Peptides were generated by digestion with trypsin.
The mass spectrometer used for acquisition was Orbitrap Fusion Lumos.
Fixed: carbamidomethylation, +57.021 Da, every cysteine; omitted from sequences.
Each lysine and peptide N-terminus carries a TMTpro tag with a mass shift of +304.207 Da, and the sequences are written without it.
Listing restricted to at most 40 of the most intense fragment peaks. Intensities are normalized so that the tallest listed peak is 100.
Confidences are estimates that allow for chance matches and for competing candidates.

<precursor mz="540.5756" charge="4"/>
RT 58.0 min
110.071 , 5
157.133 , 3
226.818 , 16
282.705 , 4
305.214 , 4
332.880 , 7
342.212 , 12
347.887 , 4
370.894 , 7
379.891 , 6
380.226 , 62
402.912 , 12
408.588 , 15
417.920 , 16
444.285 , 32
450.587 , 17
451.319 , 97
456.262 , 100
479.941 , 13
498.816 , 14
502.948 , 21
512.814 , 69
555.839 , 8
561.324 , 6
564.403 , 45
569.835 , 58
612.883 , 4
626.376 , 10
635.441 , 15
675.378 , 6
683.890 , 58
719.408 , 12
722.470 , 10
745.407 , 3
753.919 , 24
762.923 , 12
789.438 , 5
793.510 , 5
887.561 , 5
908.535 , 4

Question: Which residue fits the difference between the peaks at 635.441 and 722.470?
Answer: The gap amounts to 87.029; the matching residue is serine (S) at residue mass 87.032.

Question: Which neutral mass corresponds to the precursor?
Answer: Result 2158.273 Da; calc: (m/z − 1.00728) × 4.

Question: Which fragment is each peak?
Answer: {"451.319": "y1+ +K", "564.403": "y2+ +I", "282.705": "y2++", "635.441": "y3+ +A", "722.470": "y4+ +S", "793.510": "y5+ +A", "908.535": "y6+ +D", "887.561": "b5+", "444.285": "b5++", "512.814": "b6++ +H", "342.212": "b6+++", "569.835": "b7++ +N", "380.226": "b7+++", "626.376": "b8++ +L", "417.920": "b8+++", "683.890": "b9++ +D", "456.262": "b9+++", "719.408": "b10++ +A", "479.941": "b10+++", "762.923": "b11++ +S", "561.324": "b7-NH3++", "675.378": "b9-NH3++", "753.919": "b11-H2O++", "789.438": "b12-H2O++", "110.071": "immonium H", "305.214": "tag ion"}

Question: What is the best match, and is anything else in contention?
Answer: RLLAEHNLDASAIK - 0.99

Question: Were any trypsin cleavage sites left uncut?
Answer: The chain stayed uncut after R1, which makes 1.